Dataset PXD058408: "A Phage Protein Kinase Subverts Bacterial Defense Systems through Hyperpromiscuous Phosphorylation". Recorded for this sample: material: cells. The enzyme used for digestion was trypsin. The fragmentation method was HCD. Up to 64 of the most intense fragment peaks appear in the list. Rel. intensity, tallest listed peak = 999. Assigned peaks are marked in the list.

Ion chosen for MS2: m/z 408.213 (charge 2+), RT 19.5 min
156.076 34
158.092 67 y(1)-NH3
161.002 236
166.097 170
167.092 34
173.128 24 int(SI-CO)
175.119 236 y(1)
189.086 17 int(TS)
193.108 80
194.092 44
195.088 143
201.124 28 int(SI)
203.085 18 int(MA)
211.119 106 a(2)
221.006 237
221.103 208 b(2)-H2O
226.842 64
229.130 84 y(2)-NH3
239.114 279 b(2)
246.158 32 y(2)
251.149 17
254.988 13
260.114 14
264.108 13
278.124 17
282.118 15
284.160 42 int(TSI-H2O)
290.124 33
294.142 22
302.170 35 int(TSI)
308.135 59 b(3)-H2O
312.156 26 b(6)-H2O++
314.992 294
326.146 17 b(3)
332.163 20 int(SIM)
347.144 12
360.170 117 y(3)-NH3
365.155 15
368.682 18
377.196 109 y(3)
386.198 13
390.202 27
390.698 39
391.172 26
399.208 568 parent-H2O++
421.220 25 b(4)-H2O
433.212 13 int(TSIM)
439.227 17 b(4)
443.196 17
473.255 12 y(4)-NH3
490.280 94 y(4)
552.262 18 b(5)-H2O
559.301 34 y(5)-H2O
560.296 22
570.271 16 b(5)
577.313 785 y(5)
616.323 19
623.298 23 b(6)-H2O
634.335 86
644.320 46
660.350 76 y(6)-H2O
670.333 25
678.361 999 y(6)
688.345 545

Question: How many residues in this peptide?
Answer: 7 residues.

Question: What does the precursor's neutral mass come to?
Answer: Neutral mass = 2 × (m/z − 1.00728) = 814.411 Da.

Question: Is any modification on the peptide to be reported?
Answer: No modification to report.

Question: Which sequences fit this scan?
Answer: HTSIMAR
Confidence in the match: 0.99

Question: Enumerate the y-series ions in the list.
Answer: y1, y2, y3, y4, y5 and y6.